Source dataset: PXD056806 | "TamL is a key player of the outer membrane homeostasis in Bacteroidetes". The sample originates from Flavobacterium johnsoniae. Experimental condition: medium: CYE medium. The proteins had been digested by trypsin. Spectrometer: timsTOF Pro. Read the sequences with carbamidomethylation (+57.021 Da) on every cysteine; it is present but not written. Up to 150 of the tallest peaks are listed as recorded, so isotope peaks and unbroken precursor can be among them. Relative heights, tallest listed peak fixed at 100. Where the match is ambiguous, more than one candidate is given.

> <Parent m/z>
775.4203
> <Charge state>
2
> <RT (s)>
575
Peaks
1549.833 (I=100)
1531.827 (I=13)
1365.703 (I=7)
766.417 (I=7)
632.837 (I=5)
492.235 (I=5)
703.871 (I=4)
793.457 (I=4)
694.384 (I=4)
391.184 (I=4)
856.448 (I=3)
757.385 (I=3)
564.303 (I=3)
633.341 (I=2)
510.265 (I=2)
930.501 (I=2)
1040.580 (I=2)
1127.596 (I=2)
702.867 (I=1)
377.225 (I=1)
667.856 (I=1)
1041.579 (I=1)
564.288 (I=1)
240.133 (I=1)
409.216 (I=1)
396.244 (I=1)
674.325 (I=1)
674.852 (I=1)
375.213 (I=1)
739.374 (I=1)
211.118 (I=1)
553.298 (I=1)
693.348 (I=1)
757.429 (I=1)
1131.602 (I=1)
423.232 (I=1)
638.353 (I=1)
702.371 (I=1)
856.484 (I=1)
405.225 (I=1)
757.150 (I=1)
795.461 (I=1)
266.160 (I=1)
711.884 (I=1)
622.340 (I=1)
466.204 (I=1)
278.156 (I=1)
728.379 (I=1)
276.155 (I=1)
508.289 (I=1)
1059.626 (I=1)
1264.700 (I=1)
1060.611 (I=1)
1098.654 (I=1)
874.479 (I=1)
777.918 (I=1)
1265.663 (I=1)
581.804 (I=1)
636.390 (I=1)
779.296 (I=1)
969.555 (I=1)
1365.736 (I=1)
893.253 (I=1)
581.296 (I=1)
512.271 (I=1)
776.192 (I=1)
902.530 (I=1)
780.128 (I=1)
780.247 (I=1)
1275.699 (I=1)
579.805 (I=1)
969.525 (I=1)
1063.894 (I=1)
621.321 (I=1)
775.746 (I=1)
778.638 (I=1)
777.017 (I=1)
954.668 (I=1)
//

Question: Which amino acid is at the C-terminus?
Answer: K, that is, lysine.

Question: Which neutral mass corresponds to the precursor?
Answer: Take the m/z, subtract 1.00728, multiply what remains by 2, and you get 1548.826 Da.

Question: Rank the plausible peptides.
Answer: ALTHSALVHKTDEK - 0.99

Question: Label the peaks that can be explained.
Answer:
* 276.155 = y2+
* 391.184 = y3+
* 405.225 = b4-H2O+
* 409.216 = int HSAL
* 423.232 = b4+
* 492.235 = y4+
* 510.265 = b5+
* 512.271 = y9-NH3++
* 564.303 = y10++
* 581.296 = b6+
* 632.837 = y11++
* 633.341 = y11++ iso1
* 674.852 = y12-NH3++
* 693.348 = b13-H2O++
* 694.384 = b7+
* 702.371 = b13++
* 702.867 = b13++ iso1
* 739.374 = y6-H2O+
* 757.385 = y6+
* 766.417 = prec-H2O++
* 793.457 = b8+
* 856.448 = y7+
* 930.501 = b9+
* 969.525 = y8+
* 1040.580 = y9+
* 1041.579 = y9+ iso1
* 1127.596 = y10+
* 1365.703 = y12+
* 1549.833 = prec+

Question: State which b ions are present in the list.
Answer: b4, b5, b6, b7, b8, b9 and b13.

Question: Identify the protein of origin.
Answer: Large ribosomal subunit protein bL35 (rpmI, A5FP03), residues 43 to 56.